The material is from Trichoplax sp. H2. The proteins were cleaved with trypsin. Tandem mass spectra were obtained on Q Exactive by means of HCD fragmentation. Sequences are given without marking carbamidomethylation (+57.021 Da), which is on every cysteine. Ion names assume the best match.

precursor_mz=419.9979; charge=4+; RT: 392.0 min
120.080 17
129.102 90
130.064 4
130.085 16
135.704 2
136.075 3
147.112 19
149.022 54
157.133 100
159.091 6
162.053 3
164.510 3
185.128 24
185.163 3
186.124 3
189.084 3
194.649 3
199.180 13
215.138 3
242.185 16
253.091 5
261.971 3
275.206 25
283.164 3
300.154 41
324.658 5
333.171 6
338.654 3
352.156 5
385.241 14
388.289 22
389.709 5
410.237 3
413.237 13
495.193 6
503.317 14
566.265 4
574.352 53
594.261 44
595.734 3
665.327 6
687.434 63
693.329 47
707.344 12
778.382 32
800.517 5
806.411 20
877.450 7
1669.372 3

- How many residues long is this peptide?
  The peptide has 16 residues.

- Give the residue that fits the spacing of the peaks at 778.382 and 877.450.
  The gap equals 99.068 and corresponds to valine (V), which has a residue mass of 99.068.

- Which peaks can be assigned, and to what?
  147.11: y1 +K | 275.21: y2 +K | 388.29: y3 +L | 194.65: y3 2+ | 503.32: y4 +D | 574.35: y5 +A | 687.43: y6 +I | 800.52: y7 +I | 185.13: b2 +AL | 778.38: b8 | 877.45: b9 +V | 129.10: y1-H2O | 130.09: y1-NH3 | 157.13: a2 | 242.19: internal LK | 253.09: internal DH | 300.15: internal IAD | 352.16: internal VDH | 413.24: internal IIAD

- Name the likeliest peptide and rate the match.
  ALVDHGANVIIADLKK, 98%

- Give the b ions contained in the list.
  b2, b8 and b9.

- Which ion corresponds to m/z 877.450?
  The signal at m/z 877.450 is annotated b9: the first 9 residues (ALVDHGANV), charge 1+.

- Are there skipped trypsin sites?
  Total missed: 1 (after K15).

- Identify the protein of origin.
  15-hydroxyprostaglandin dehydrogenase [NAD(+)] (TRIADDRAFT_23425, B3RVY4, Trichoplax adhaerens), residues 24 to 39.